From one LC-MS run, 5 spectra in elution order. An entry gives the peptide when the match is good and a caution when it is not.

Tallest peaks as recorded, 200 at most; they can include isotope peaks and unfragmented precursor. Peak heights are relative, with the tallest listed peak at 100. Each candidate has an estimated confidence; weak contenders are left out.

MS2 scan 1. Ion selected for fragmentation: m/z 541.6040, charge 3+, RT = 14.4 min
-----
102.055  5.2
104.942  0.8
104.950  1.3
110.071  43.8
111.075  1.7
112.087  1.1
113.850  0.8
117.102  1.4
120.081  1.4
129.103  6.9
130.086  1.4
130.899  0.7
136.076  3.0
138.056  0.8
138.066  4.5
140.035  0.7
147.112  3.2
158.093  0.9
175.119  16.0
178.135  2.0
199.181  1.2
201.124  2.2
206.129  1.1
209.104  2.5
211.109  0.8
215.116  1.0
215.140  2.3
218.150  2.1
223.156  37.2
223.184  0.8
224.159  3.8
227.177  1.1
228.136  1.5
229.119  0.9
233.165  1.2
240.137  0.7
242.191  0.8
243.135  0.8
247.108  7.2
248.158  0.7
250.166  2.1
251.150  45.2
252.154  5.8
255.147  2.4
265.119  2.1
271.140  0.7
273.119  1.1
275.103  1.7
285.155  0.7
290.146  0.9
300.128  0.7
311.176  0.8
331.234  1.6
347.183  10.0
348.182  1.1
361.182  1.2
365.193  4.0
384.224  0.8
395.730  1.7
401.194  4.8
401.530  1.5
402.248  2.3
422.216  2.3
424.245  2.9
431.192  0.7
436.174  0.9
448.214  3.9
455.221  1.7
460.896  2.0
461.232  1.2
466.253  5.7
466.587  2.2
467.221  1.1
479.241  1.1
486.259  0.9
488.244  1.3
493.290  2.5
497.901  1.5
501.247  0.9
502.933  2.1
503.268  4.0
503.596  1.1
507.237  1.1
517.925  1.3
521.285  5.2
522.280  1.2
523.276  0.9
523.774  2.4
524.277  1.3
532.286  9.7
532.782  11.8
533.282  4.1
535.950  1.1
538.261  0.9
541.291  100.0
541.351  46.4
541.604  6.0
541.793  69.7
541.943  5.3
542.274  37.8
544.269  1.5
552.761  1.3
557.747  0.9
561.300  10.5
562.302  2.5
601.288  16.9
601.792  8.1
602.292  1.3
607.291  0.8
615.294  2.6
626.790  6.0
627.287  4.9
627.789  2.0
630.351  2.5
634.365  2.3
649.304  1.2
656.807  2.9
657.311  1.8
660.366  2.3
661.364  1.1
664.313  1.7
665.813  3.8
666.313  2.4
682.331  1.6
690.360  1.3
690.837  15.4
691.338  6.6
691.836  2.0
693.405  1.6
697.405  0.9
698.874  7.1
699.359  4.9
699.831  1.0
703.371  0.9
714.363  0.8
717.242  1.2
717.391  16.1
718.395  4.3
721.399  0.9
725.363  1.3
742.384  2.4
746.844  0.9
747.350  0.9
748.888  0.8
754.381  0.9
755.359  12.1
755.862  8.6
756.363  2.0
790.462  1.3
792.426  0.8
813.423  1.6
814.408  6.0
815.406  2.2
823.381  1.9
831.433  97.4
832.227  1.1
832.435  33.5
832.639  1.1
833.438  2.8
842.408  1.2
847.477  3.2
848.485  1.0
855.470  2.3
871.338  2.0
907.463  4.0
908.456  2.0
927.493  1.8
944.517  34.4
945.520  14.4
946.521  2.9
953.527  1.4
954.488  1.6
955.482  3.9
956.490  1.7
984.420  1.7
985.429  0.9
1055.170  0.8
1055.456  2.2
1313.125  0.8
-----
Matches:
  IEKWREDQAYER	good
What each peak is: 175.12 = y1 | 690.84 = y10²⁺ | 755.36 = y11²⁺ | 755.86 = y11²⁺ iso1 | 691.34 = y10²⁺ iso1 | 626.79 = y9²⁺ | 541.60 = precursor³⁺ | 541.94 = precursor³⁺ iso1 | 102.06 = immonium E | 627.29 = y9²⁺ iso1 | 136.08 = immonium Y | 215.14 = a2 | 691.84 = y10²⁺ iso2 | 627.79 = y9²⁺ iso2 | 756.36 = y11²⁺ iso2 | 460.90 = y10³⁺ | 461.23 = y10³⁺ iso1 | 467.22 = y3 | 112.09 = immonium R-NH3 | 479.24 = b7²⁺ | 746.84 = y11-NH3²⁺ | 158.09 = y1-NH3 | 747.35 = y11-NH3²⁺ iso1 | 538.26 = y4 | 243.14 = b2
Looks chimeric with: HLNGVLSADR [z=2] - 251.15 = b2 | 290.15 = y2 | 361.18 = y3 | 365.19 = b3 | 422.22 = b4 | 448.21 = y4 | 521.29 = b5 | 561.30 = y5 | 634.37 = b6 | 660.37 = y6 | 717.39 = y7 | 721.40 = b7 | 831.43 = y8 | 907.46 = b9 | 944.52 = y9

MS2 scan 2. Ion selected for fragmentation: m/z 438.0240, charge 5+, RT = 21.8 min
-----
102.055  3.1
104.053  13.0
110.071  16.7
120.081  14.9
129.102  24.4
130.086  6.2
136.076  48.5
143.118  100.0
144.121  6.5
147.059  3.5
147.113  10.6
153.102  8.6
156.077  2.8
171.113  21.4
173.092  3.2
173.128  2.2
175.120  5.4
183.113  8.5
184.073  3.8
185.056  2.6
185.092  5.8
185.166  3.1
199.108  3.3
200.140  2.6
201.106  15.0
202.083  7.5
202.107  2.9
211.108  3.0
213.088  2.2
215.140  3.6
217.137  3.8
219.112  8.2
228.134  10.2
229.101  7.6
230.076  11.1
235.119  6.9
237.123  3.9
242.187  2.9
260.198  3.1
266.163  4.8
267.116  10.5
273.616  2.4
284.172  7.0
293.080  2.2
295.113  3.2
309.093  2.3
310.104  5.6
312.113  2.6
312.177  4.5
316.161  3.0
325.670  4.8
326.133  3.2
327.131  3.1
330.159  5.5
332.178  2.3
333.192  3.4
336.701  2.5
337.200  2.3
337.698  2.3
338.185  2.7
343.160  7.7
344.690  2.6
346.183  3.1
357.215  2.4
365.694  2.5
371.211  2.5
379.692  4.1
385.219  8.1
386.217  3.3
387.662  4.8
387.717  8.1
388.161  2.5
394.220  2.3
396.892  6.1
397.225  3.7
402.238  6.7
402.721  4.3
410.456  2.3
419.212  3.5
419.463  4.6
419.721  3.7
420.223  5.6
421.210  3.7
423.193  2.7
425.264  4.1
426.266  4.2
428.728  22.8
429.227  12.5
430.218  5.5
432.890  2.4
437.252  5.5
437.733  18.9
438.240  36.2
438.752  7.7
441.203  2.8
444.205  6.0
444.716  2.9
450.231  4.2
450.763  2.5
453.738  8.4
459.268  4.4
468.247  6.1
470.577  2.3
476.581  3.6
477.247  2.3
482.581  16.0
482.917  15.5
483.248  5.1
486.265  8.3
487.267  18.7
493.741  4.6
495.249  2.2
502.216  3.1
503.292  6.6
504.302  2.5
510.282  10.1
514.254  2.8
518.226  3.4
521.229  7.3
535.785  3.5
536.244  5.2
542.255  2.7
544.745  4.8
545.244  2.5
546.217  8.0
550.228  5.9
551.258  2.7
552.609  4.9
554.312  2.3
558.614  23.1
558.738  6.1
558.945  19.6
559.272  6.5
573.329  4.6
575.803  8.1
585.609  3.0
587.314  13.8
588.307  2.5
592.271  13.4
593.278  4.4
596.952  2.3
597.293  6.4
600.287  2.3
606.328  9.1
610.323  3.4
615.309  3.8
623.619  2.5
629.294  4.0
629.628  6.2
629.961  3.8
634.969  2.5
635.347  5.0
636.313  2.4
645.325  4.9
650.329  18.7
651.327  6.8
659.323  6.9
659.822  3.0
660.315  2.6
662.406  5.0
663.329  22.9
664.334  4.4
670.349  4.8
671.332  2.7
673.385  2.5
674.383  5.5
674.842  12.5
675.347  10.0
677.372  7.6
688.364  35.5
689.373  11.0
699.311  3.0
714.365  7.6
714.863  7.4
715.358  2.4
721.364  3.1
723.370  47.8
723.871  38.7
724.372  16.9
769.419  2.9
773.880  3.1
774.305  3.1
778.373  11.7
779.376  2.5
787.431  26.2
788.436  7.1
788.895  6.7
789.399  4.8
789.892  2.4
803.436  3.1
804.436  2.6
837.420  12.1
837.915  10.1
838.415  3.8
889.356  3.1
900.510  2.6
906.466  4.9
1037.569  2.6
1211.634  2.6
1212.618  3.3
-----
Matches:
  GILNDPMPHC[+71.0371]HIVTTTTHK	good
What each peak is: 143.12 = a2 | 723.37 = y12²⁺ | 723.87 = y12²⁺ iso1 | 688.36 = y6 | 787.43 = y7 | 129.10 = y1-H2O | 558.61 = y14³⁺ | 171.11 = b2 | 558.95 = y14³⁺ iso1 | 724.37 = y12²⁺ iso2 | 110.07 = immonium H | 482.58 = y12³⁺ | 482.92 = y12³⁺ iso1 | 201.11 = int(PM-CO) | 587.31 = y5 | 104.05 = immonium M | 674.84 = y11²⁺ | 837.42 = y14²⁺ | 230.08 = int(ND) | 689.37 = y6 iso1 | 147.11 = y1 | 228.13 = int(LN) | 510.28 = y9-H2O²⁺ | 837.92 = y14²⁺ iso1 | 675.35 = y11²⁺ iso1 | 153.10 = b2-H2O | 486.27 = y4 | 385.22 = y3 | 343.16 = int(LND) | 229.10 = int(PM) | 714.37 = y12-H2O²⁺ | 202.08 = int(ND-CO) | 714.86 = y12-H2O²⁺ iso1 | 788.44 = y7 iso1 | 284.17 = y2 | 235.12 = int(PH) | 788.90 = y13²⁺ | 144.12 = a2 iso1 | 130.09 = y1-NH3 | 185.09 = int(DP-CO) | 483.25 = y12³⁺ iso2 | 789.40 = y13²⁺ iso1 | 266.16 = y2-H2O | 670.35 = y6-H2O | 450.23 = y11³⁺ | 838.42 = y14²⁺ iso2 | 610.32 = b6 | 327.13 = int(NDP) | 769.42 = y7-H2O | 202.11 = int(PM-CO) iso1 | 671.33 = y6-NH3 | 200.14 = int(LN-CO) | 344.69 = y6²⁺ | 1037.57 = y9 | 1211.63 = y10 | 312.11 = int(HC[+71.0371]) | 900.51 = y8 | 450.76 = y8²⁺ | 715.36 = y12-H2O²⁺ iso2 | 394.22 = y7²⁺ | 596.95 = y15³⁺ | 213.09 = int(DP)

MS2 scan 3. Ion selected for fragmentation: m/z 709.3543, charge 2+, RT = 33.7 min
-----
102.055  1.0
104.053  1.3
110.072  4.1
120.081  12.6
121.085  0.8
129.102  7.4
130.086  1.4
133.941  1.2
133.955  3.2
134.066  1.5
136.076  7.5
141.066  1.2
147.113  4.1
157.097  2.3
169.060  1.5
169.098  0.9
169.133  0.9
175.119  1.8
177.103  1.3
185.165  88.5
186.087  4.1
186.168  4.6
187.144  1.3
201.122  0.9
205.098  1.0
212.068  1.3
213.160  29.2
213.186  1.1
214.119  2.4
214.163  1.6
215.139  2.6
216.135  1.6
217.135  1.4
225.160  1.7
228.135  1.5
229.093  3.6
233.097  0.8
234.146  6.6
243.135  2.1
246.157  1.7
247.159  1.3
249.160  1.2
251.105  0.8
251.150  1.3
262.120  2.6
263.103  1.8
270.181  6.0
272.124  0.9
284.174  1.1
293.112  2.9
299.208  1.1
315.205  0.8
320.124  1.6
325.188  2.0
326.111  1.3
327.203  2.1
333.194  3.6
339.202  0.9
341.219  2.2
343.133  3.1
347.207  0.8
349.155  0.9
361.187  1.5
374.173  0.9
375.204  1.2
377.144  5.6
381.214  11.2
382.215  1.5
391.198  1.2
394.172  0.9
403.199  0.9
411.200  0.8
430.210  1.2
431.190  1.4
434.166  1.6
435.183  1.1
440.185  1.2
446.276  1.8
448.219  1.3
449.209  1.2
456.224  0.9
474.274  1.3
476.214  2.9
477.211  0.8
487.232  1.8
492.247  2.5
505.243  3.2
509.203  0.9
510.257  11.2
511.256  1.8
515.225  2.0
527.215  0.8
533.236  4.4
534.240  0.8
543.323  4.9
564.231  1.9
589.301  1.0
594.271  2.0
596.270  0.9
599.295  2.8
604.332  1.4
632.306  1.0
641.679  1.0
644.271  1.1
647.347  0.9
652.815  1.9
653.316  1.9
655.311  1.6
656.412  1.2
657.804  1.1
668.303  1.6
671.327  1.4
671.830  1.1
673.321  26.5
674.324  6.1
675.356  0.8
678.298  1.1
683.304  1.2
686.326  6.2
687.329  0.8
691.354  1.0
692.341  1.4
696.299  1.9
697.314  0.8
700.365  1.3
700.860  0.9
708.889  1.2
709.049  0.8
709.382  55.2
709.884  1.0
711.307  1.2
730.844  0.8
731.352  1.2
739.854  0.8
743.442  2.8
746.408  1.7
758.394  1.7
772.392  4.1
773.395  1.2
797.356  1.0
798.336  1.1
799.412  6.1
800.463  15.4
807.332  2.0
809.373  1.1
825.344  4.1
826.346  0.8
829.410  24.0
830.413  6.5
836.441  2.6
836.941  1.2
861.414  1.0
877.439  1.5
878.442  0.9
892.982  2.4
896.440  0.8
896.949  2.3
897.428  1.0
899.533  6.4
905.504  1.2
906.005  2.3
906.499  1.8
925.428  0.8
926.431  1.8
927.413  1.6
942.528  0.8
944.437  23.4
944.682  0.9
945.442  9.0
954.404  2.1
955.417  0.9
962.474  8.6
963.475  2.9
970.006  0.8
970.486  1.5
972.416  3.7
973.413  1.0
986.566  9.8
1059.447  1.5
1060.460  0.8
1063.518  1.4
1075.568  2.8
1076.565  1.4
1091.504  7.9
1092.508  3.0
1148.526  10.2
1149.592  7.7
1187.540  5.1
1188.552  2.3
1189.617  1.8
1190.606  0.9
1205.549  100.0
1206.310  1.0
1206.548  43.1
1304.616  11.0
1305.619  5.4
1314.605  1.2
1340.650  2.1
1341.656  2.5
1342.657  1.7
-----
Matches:
  NNNLYLSGYFGR	tentative
What each peak is: 120.08 = immonium F | 962.47 = y8 | 136.08 = immonium Y | 686.33 = y6 | 799.41 = y7 | 229.09 = b2 | 343.13 = b3 | 963.48 = y8 iso1 | 599.30 = y5 | 1075.57 = y9 | 1189.62 = y10 | 175.12 = y1 | 1076.57 = y9 iso1 | 326.11 = b3-NH3 | 212.07 = b2-NH3 | 391.20 = y7-H2O²⁺ | 456.22 = b4 | 687.33 = y6 iso1 | 121.09 = immonium F iso1

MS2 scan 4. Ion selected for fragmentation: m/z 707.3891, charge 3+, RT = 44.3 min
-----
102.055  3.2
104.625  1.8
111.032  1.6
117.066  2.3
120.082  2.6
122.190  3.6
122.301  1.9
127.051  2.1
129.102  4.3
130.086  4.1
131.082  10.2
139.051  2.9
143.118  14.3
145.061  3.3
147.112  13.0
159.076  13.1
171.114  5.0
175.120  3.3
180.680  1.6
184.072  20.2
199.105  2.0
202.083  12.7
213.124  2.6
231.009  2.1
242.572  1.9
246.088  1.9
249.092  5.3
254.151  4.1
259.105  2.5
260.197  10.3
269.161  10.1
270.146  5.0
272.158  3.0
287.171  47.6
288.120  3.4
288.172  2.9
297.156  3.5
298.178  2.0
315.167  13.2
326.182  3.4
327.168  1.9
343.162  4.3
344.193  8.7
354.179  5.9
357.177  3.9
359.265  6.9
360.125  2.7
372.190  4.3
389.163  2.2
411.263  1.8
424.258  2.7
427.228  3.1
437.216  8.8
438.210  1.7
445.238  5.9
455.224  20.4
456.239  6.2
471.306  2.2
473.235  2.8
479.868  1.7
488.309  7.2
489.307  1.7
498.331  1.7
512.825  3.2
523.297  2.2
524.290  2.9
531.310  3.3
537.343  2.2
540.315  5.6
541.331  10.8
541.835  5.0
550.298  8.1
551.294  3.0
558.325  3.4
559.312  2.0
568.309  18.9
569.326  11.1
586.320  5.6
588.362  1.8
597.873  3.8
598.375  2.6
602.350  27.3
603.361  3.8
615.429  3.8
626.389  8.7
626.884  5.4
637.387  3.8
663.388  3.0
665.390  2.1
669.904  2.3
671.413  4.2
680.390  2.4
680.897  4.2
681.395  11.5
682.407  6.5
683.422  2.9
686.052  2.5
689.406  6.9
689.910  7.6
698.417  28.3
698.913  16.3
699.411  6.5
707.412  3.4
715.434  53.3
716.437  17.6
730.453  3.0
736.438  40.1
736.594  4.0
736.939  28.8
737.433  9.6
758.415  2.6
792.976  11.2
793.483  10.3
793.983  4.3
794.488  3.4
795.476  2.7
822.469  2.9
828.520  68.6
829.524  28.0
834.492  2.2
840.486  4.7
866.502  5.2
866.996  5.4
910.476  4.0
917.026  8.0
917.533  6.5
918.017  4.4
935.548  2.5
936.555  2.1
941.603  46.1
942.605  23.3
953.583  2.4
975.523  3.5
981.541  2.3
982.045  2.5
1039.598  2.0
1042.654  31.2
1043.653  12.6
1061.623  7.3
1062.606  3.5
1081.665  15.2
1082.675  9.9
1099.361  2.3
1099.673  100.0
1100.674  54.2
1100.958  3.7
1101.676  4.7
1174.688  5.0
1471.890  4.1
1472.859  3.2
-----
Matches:
  SAETM(ox)LPTVISMLDKLAKR	good
What each peak is: 736.44 = y13²⁺ | 736.94 = y13²⁺ iso1 | 159.08 = b2 | 792.98 = y14²⁺ | 793.48 = y14²⁺ iso1 | 131.08 = a2 | 917.03 = y16²⁺ | 1061.62 = y9 | 917.53 = y16²⁺ iso1 | 866.50 = y15²⁺ | 1174.69 = y10 | 793.98 = y14²⁺ iso2 | 1471.89 = y13 | 615.43 = y5 | 637.39 = y11²⁺ | 794.49 = y14²⁺ iso3 | 288.12 = b3 | 531.31 = y9²⁺ | 175.12 = y1 | 102.06 = immonium E | 730.45 = y6 | 686.05 = precursor-CH4SO³⁺ | 982.05 = y17²⁺ iso1 | 981.54 = y17²⁺ | 834.49 = y15-CH4SO²⁺ | 389.16 = b4
Looks chimeric with: GSGIGTLLLNEVIK [z=2] - 145.06 = b2 | 147.11 = y1 | 202.08 = b3 | 260.20 = y2 | 315.17 = b4 | 359.27 = y3 | 372.19 = b5 | 473.24 = b6 | 488.31 = y4 | 586.32 = b7 | 602.35 = y5 | 715.43 = y6 | 828.52 = y7 | 941.60 = y8 | 1042.65 = y9 | 1099.67 = y10

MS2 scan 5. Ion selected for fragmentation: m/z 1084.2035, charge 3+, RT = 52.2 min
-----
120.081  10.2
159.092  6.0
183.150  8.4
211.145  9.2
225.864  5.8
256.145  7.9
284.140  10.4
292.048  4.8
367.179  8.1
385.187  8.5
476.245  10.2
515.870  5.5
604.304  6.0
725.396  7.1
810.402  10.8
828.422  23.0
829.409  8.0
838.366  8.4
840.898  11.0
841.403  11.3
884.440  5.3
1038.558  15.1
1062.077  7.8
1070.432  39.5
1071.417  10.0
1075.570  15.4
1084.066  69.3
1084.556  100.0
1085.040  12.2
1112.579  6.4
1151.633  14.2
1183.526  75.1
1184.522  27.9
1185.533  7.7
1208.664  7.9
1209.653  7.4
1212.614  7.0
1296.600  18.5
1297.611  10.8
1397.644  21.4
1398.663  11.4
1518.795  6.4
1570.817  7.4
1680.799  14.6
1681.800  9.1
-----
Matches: unknown

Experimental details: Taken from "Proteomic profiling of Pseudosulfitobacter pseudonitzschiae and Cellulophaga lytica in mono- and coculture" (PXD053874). Species in the dataset: Cellulophaga lytica and Pseudosulfitobacter pseudonitzschiae. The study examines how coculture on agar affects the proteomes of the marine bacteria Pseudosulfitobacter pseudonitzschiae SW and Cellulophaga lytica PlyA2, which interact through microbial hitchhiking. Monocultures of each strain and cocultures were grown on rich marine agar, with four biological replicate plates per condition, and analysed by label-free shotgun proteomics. Proteolysis was carried out with trypsin. Fragment spectra were generated by HCD and measured on Orbitrap Exploris 480.